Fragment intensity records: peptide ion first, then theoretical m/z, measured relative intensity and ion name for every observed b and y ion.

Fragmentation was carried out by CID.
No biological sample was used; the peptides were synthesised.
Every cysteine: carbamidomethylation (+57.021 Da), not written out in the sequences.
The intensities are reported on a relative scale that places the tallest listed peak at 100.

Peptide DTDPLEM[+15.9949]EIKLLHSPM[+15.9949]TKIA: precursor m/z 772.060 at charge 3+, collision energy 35
217.082	1	b2
290.162	1	y5^2+
331.234	3	y3
332.109	5	b3
338.689	1	y6^2+
382.205	1	y7^2+
429.162	4	b4
432.282	2	y4
450.734	10	y8^2+
507.276	3	y9^2+
542.246	6	b5
579.317	3	y5
594.776	13	b10^2+
627.866	10	y11^2+
651.318	13	b11^2+
671.288	21	b6
676.370	18	y6
684.408	13	y12^2+
748.929	13	y13^2+
763.402	64	y7
776.390	5	b13^2+
818.324	5	b7
819.906	22	b14^2+
822.447	7	y14^2+
868.432	4	b15^2+
886.968	17	y15^2+
900.461	26	y8
941.950	13	b16^2+
943.510	14	y16^2+
992.036	100	y17^2+
992.474	100	b17^2+
1013.545	5	y9
1049.550	32	y18^2+
1056.521	60	b18^2+
1060.450	11	b9
1126.629	2	y10
1188.545	4	b10
1254.724	1	y11
1301.629	4	b11
1367.808	1	y12
1414.713	6	b12
1551.772	1	b13
1638.804	1	b14

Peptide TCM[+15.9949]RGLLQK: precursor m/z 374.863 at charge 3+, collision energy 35
138.089	1	y2^2+
147.113	7	y1
194.631	1	y3^2+
251.173	1	y4^2+
262.086	14	b2
275.171	2	y2
279.684	1	y5^2+
283.115	4	b4^2+
311.625	3	b5^2+
357.735	17	y6^2+
368.167	2	b6^2+
388.255	12	y3
409.121	1	b3
424.710	8	b7^2+
431.252	80	y7^2+
488.739	9	b8^2+
501.340	3	y4
511.268	100	y8^2+
558.361	3	y5
565.222	1	b4
622.244	1	b5
714.462	1	y6
735.328	3	b6
848.412	2	b7
861.497	1	y7

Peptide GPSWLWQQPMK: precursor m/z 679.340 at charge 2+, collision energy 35
242.114	3	b3
278.153	2	y2
316.165	1	y5^2+
375.206	33	y3
409.205	1	y6^2+
428.193	7	b4
503.265	16	y4
541.277	21	b5
558.787	7	y8^2+
602.303	4	y9^2+
631.323	32	y5
650.829	3	y10^2+
727.356	13	b6
817.403	100	y6
855.415	15	b7
930.487	45	y7
983.473	26	b8
1080.526	1	b9
1116.566	12	y8
1203.598	6	y9
1211.567	9	b10

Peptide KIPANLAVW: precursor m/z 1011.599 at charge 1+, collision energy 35
304.166	1	y2
339.239	1	b3
375.203	1	y3
410.276	1	b4
488.287	1	y4
524.319	2	b5
602.330	1	y5
637.403	7	b6
673.367	1	y6
708.440	21	b7
770.420	46	y7
807.509	100	b8
883.504	7	y8

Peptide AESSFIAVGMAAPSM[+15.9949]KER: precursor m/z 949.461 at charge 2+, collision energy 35
288.119	3	b3
304.162	4	y2
375.151	1	b4
432.257	2	y3
518.749	5	y9^2+
522.219	4	b5
547.260	2	y10^2+
579.292	3	y4
632.313	1	y12^2+
635.304	7	b6
666.324	1	y5
688.855	11	y13^2+
706.341	19	b7
762.389	7	y14^2+
763.377	58	y6
797.884	3	b16^2+
805.409	13	b8
834.414	46	y7
849.421	27	y16^2+
862.405	10	b17^2+
862.430	10	b9
905.451	53	y8
913.942	11	y17^2+
993.471	4	b10
1036.491	15	y9
1064.508	9	b11
1093.513	100	y10
1135.545	10	b12
1192.581	36	y11
1232.598	2	b13
1263.618	30	y12
1319.630	1	b14
1376.703	11	y13
1466.665	1	b15
1523.771	2	y14
1594.760	2	b16

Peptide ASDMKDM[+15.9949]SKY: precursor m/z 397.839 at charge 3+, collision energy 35
159.076	8	b2
182.081	1	y1
199.108	1	y3^2+
267.123	1	b5^2+
272.625	1	y4^2+
274.103	1	b3
310.176	1	y2
330.139	1	y5^2+
394.186	1	y6^2+
398.154	1	b7^2+
405.144	1	b4
441.670	1	b8^2+
459.707	9	y7^2+
505.718	2	b9^2+
517.220	100	y8^2+
544.244	1	y4
560.736	34	y9^2+
648.266	1	b6
659.271	1	y5
787.365	1	y6

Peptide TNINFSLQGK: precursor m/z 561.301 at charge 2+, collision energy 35
204.134	13	y2
216.098	47	b2
266.658	1	y5^2+
329.182	21	b3
332.193	11	y3
340.192	1	y6^2+
397.214	1	y7^2+
443.225	13	b4
445.277	12	y4
453.756	8	y8^2+
510.777	5	y9^2+
532.309	45	y5
590.293	19	b5
677.325	4	b6
679.377	46	y6
790.409	6	b7
793.420	100	y7
906.504	79	y8
918.468	15	b8
975.489	2	b9
1020.547	1	y9

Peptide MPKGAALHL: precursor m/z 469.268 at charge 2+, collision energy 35
227.145	1	y4^2+
229.101	4	b2
243.131	1	b5^2+
262.663	1	y5^2+
269.161	12	y2
291.174	1	y6^2+
335.191	1	b7^2+
355.221	100	y7^2+
357.195	7	b3
382.245	2	y3
403.721	90	b8^2+
403.748	90	y8^2+
414.217	3	b4
453.282	3	y4
485.254	1	b5
524.319	2	y5
556.291	2	b6
581.341	28	y6
669.375	13	b7
709.436	14	y7
806.434	21	b8
806.488	21	y8